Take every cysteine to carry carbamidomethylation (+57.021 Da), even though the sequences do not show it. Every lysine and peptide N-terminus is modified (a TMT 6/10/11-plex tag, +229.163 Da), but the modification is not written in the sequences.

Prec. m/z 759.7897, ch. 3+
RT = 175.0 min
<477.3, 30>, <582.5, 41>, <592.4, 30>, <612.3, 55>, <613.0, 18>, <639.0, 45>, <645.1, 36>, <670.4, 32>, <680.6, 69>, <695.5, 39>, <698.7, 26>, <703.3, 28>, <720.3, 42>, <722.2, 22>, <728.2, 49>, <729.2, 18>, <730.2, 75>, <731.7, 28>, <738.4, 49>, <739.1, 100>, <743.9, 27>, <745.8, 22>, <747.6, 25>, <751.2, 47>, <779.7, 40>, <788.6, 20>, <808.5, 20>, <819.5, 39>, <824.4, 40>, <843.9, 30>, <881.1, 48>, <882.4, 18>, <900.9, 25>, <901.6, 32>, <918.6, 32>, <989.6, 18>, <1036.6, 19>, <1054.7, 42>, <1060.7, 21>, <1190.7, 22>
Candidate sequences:
1. ITLLPSSLPHAVVQDTK (99%)
Mods: only the fixed ones | Formula: C98[13C]8H179N23[15N]2O29 | Calculated mass: 2276.3510 Da | Error: -1.6 ppm | Matched intensity: 45% | Peptide ends: one end was not made by the enzyme | Residues whose order the peaks leave open: I1-L4, P5-L8, P9-H10, T16-K17
Peak labels:
<477.3, 30> y2, <582.5, 41> unassigned, <592.4, 30> y3, <612.3, 55> y9++ or y15+++, <613.0, 18> unassigned, <639.0, 45> unassigned, <645.1, 36> b10++, <670.4, 32> b4, <680.6, 69> b11++, <695.5, 39> unassigned, <698.7, 26> unassigned, <703.3, 28> y4-NH3 or y11-H2O++, <720.3, 42> y4, <722.2, 22> unassigned, <728.2, 49> unassigned, <729.2, 18> unassigned, <730.2, 75> b12++, <731.7, 28> unassigned, <738.4, 49> unassigned, <739.1, 100> unassigned, <743.9, 27> unassigned, <745.8, 22> unassigned, <747.6, 25> unassigned, <751.2, 47> unassigned, <779.7, 40> b13++, <788.6, 20> unassigned, <808.5, 20> unassigned, <819.5, 39> y5, <824.4, 40> unassigned, <843.9, 30> b14++, <881.1, 48> unassigned, <882.4, 18> unassigned, <900.9, 25> b15++, <901.6, 32> unassigned, <918.6, 32> y6, <989.6, 18> y7, <1036.6, 19> b8-H2O, <1054.7, 42> b8, <1060.7, 21> unassigned, <1190.7, 22> unassigned

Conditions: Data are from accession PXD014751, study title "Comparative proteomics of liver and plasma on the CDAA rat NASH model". The sample is from Rattus norvegicus. Sample details: strain: Han Wistar (RjHan:WI); time: 12 weeks on diet; diet: CDAA and CSAA animals mixed in one TMT plex. The protease used was trypsin. MS2 spectra: CID, acquired on Orbitrap Fusion Lumos. Fragments were measured at unit resolution, so match them within 0.5 m/z.